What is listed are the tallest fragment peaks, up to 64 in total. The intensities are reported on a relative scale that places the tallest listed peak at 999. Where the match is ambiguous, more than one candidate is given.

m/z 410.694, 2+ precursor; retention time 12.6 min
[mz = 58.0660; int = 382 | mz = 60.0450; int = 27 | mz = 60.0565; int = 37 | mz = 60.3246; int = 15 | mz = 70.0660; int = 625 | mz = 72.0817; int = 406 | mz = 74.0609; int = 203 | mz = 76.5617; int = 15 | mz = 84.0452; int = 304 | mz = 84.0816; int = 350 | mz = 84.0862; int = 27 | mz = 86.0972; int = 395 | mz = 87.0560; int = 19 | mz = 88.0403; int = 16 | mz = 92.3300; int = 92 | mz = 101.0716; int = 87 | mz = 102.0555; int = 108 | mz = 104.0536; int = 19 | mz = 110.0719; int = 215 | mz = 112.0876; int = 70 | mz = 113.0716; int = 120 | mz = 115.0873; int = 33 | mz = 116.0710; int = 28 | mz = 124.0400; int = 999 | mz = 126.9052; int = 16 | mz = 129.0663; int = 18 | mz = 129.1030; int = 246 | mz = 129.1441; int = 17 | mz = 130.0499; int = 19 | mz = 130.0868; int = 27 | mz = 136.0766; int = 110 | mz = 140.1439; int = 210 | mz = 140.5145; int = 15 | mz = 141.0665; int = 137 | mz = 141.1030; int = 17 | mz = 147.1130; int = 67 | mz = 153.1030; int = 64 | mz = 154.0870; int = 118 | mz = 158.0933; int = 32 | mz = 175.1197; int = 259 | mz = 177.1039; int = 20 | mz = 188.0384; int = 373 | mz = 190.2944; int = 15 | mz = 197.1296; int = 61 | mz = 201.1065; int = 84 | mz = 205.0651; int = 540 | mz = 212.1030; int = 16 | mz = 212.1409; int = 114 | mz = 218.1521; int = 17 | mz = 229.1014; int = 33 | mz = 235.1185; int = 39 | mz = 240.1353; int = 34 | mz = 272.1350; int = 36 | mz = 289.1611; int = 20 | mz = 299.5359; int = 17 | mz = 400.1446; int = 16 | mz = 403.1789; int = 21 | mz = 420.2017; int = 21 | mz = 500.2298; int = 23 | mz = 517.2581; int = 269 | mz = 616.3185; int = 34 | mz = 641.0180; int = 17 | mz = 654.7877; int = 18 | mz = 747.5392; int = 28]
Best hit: GM[Oxidation]VPMNR (0.99)
Elemental formula: C32H57N11O10S2
Monoisotopic mass: 819.3731 Da
Cleavages seen: 5 of 6
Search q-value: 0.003
Specificity: one end was not made by the enzyme
Order not fixed by the main ion series: G1-M2
Fragment matches:
[mz = 58.0660; int = 382; assignment = ? | mz = 60.0450; int = 27; assignment = ? | mz = 60.0565; int = 37; assignment = ? | mz = 60.3246; int = 15; assignment = ? | mz = 70.0660; int = 625; assignment = Imm-P | mz = 72.0817; int = 406; assignment = Imm-V | mz = 74.0609; int = 203; assignment = ? | mz = 76.5617; int = 15; assignment = ? | mz = 84.0452; int = 304; assignment = ? | mz = 84.0816; int = 350; assignment = ? | mz = 84.0862; int = 27; assignment = ? | mz = 86.0972; int = 395; assignment = ? | mz = 87.0560; int = 19; assignment = Imm-N | mz = 88.0403; int = 16; assignment = ? | mz = 92.3300; int = 92; assignment = ? | mz = 101.0716; int = 87; assignment = ? | mz = 102.0555; int = 108; assignment = ? | mz = 104.0536; int = 19; assignment = Imm-M | mz = 110.0719; int = 215; assignment = ? | mz = 112.0876; int = 70; assignment = Imm-R-NH3 | mz = 113.0716; int = 120; assignment = ? | mz = 115.0873; int = 33; assignment = ? | mz = 116.0710; int = 28; assignment = ? | mz = 124.0400; int = 999; assignment = ? | mz = 126.9052; int = 16; assignment = ? | mz = 129.0663; int = 18; assignment = ? | mz = 129.1030; int = 246; assignment = ? | mz = 129.1441; int = 17; assignment = ? | mz = 130.0499; int = 19; assignment = ? | mz = 130.0868; int = 27; assignment = ? | mz = 136.0766; int = 110; assignment = ? | mz = 140.1439; int = 210; assignment = ? | mz = 140.5145; int = 15; assignment = ? | mz = 141.0665; int = 137; assignment = b2-CH4SO | mz = 141.1030; int = 17; assignment = ? | mz = 147.1130; int = 67; assignment = ? | mz = 153.1030; int = 64; assignment = ? | mz = 154.0870; int = 118; assignment = ? | mz = 158.0933; int = 32; assignment = y1-NH3 | mz = 175.1197; int = 259; assignment = y1 | mz = 177.1039; int = 20; assignment = ? | mz = 188.0384; int = 373; assignment = ? | mz = 190.2944; int = 15; assignment = ? | mz = 197.1296; int = 61; assignment = ? | mz = 201.1065; int = 84; assignment = ? | mz = 205.0651; int = 540; assignment = b2 | mz = 212.1030; int = 16; assignment = ? | mz = 212.1409; int = 114; assignment = ? | mz = 218.1521; int = 17; assignment = ? | mz = 229.1014; int = 33; assignment = ? | mz = 235.1185; int = 39; assignment = ? | mz = 240.1353; int = 34; assignment = b3-CH4SO | mz = 272.1350; int = 36; assignment = y2-NH3 | mz = 289.1611; int = 20; assignment = y2 | mz = 299.5359; int = 17; assignment = ? | mz = 400.1446; int = 16; assignment = ? | mz = 403.1789; int = 21; assignment = y3-NH3 | mz = 420.2017; int = 21; assignment = y3 | mz = 500.2298; int = 23; assignment = y4-NH3 | mz = 517.2581; int = 269; assignment = y4 | mz = 616.3185; int = 34; assignment = y5 | mz = 641.0180; int = 17; assignment = ? | mz = 654.7877; int = 18; assignment = ? | mz = 747.5392; int = 28; assignment = ?]

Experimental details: Proteins were digested with trypsin. Frag. method: HCD.